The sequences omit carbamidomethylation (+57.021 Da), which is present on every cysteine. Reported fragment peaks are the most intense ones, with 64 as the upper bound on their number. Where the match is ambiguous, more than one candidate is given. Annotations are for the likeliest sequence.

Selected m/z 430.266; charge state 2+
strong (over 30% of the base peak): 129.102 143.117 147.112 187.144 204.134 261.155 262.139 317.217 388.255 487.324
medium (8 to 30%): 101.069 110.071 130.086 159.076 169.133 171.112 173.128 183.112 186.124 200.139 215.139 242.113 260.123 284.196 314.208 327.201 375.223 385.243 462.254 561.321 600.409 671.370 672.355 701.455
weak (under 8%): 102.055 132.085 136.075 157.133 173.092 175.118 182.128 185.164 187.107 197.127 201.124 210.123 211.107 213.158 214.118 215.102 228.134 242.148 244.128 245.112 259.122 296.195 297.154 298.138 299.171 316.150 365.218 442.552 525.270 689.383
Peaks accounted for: [(147.112, "y1+"), (204.134, "y2+"), (317.217, "y3+"), (388.255, "y4+"), (487.324, "y5+"), (600.409, "y6+"), (701.455, "y7+"), (159.076, "b2+"), (260.123, "b3+"), (129.102, "y1-H2O+"), (130.086, "y1-NH3+"), (186.124, "y2-H2O+"), (187.107, "y2-NH3+"), (242.113, "b3-H2O+"), (242.148, "internal AIG"), (284.196, "internal IVA"), (296.195, "internal TIV-H2O"), (314.208, "internal TIV"), (385.243, "internal ATIV")]
Best hit: SATIVAIGK [confident, 99%]
PTMs: none; Share of listed intensity explained: 40%; Protein match: Cyclic nucleotide-binding domain-containing protein (HMPREF9195_00353, A0AA87NTG0); Location: 372-380; Neutral mass: 858.517 Da; Order not fixed by the main ion series: S1-A2
Likely co-fragmented peptide: GLQVSIDK (2+, m/z 430.25): b2+ 171.112, y2+ 262.139, b3+ 299.171, y3+ 375.223, y4+ 462.254, y5+ 561.321, y6+ 689.383

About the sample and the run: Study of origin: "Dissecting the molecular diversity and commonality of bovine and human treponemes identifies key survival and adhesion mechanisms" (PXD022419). Conditions of this sample: material: cell pellet. Protease: trypsin. Measurements were performed with Q Exactive as the instrument.